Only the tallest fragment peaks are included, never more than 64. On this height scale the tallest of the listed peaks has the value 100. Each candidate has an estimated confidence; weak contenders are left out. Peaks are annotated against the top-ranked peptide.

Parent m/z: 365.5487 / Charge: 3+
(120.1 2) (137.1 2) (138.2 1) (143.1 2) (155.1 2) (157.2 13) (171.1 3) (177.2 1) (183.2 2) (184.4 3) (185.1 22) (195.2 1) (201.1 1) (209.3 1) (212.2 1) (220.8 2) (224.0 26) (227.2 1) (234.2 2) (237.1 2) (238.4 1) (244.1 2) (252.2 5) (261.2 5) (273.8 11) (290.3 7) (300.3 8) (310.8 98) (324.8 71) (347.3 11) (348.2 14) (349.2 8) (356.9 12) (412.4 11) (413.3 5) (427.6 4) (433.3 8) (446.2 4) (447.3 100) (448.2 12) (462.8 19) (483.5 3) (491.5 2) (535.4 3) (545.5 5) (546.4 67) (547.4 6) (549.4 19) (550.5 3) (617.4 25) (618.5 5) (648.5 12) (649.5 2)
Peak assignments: y1 +R(+10.01) = 185.1, y2 +D = 300.3, y3 +F = 447.3, y4 +V = 546.4, y4++ = 273.8, y7++ +K(+8.01)EI = 462.8, b2 +GI = 171.1, b5 +K(+8.01)EI = 549.4, b6 +V = 648.5, b6++ = 324.8, b3-NH3 = 290.3, a2 = 143.1, y3 iso1 = 448.2, y4 iso1 = 547.4, b5 iso1 = 550.5, b6 iso1 = 649.5
Top hit: GIK(+8.01)EIVFDR(+10.01), 0.99
Modified residues: a heavy SILAC label on K3 and a heavy SILAC label on R9
Elemental formula: C37[13C]12H81N7[15N]6O14
Precursor mass error: -0.7 ppm
Bonds covered: 5 of 8
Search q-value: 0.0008
Stretches of unproven order: G1-I2, K3-I5

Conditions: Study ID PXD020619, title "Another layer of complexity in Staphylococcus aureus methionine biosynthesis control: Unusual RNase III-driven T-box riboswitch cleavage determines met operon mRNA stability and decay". Taxonomy: Staphylococcus aureus subsp. aureus str. Newman. Sample details: strain: Newman; material: cells; medium: chemically defined medium without methionine; treatment: methionine addition after methionine deprivation; dose: 10 mM methionine. Protease used: trypsin. The fragment scans are low resolution (about ±0.5 m/z).